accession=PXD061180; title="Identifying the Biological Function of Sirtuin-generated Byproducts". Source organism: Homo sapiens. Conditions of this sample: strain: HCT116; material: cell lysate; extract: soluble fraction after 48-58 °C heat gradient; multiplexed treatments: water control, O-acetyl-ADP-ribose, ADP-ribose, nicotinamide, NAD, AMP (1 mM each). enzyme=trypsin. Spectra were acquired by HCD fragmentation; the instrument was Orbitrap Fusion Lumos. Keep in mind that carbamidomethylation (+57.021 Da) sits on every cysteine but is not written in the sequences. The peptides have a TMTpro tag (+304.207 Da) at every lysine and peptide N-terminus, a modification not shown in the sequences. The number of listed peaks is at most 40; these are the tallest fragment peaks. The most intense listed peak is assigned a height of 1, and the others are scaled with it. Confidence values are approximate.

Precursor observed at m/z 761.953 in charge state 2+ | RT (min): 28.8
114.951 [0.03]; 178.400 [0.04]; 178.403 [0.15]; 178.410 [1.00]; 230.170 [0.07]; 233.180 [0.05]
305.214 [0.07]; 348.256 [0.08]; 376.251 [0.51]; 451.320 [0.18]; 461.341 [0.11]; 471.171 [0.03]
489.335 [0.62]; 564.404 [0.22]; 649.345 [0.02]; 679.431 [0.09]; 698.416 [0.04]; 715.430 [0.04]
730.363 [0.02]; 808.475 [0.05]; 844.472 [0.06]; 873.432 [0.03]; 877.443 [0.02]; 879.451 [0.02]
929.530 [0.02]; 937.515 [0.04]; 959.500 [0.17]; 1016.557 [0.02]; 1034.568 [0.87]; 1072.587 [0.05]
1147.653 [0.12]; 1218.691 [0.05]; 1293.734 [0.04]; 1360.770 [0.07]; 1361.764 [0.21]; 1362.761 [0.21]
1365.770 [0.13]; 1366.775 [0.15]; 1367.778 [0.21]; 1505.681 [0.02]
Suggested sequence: AIPEEDLK (prob. 0.99)
Explained intensity: 56%
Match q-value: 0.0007
Precursor neutral mass: 1521.891 Da
Annotated peaks: 305.214 -> tag ion | 348.256 -> a(1) | 376.251 -> b(1) | 451.320 -> y(1) | 461.341 -> a(2) | 471.171 -> int PEED | 489.335 -> b(2) | 564.404 -> y(2) | 679.431 -> y(3) | 715.430 -> b(4) | 808.475 -> y(4) | 844.472 -> b(5) | 937.515 -> y(5) | 959.500 -> b(6) | 1016.557 -> y(6)-H2O | 1034.568 -> y(6) | 1072.587 -> b(7) | 1147.653 -> y(7)